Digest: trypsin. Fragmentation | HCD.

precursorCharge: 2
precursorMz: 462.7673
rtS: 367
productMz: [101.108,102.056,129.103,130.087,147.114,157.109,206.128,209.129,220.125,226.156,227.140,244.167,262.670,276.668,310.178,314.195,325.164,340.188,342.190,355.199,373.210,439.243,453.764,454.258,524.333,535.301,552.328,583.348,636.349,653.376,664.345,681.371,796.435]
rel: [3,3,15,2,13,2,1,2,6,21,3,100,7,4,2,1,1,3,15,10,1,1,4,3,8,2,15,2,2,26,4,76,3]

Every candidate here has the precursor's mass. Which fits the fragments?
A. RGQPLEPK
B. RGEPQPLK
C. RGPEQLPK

A, which is RGQPLEPK.

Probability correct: 0.99
Matched peaks: {"imm. K": 101.108, "imm. E": 102.056, "y1-H2O": 129.103, "y1-NH3": 130.087, "y1": 147.114, "b4^2": 220.125, "y2-H2O": 226.156, "y2-NH3": 227.140, "y2": 244.167, "b5^2": 276.668, "a3": 314.195, "b3-NH3": 325.164, "internal PLE": 340.188, "b3": 342.190, "y3-H2O": 355.199, "y3": 373.210, "b4": 439.243, "precursor-H2O^2": 453.764, "precursor-NH3^2": 454.258, "a5": 524.333, "b5-NH3": 535.301, "b5": 552.328, "y5": 583.348, "a6": 653.376, "b6-NH3": 664.345, "b6": 681.371}